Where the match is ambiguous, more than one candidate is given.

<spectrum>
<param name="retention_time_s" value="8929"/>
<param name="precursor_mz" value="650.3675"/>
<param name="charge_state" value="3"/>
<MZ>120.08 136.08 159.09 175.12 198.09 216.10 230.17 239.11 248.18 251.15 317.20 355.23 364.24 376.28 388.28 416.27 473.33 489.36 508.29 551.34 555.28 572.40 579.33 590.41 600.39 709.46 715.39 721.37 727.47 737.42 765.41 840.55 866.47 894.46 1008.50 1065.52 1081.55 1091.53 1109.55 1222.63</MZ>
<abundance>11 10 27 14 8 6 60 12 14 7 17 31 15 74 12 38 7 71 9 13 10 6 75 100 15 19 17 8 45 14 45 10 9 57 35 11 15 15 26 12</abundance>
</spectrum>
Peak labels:
376.28 y1
489.36 y2
590.41 y3
727.47 y4
364.24 y4 2+
840.55 y5
317.20 b1
416.27 b2
579.33 b3
765.41 b4
894.46 b5
1008.50 b6
1109.55 b7
1222.63 b8
572.40 y3-H2O
709.46 y4-H2O
355.23 y4-H2O 2+
1091.53 b7-H2O
388.28 a2
551.34 a3
737.42 a4
866.47 a5
1081.55 a7
198.09 int NT-H2O
216.10 int NT
239.11 int HT
251.15 int LH
136.08 Imm-Y
159.09 Imm-W
230.17 whole tag
Possible peptides:
* (tmt)-SVYWENTLHTLK(tmt)	almost certain
PTMs: a TMT 6/10/11-plex tag on the N-terminus and a TMT 6/10/11-plex tag on K12; Molecular formula: C85[13C]8H143N19[15N]2O24; Bonds covered: 11 of 11; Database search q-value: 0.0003; Protein: Nuclear pore complex protein Nup107 (NUP107, P57740); Location: 294-305; Neutral mass: 1948.081 Da; Order not fixed by the main ion series: none

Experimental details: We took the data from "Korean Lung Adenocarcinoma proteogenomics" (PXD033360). Source organism: Homo sapiens. Recorded for this sample: material: lung tissue; clinical group: never-smoker lung adenocarcinoma without EGFR or ALK alteration; extract: tryptic peptides, high-pH reversed-phase fraction, global proteome; fraction: 15. Protease for the digest: trypsin. Instrument = Q Exactive; fragmentation = HCD.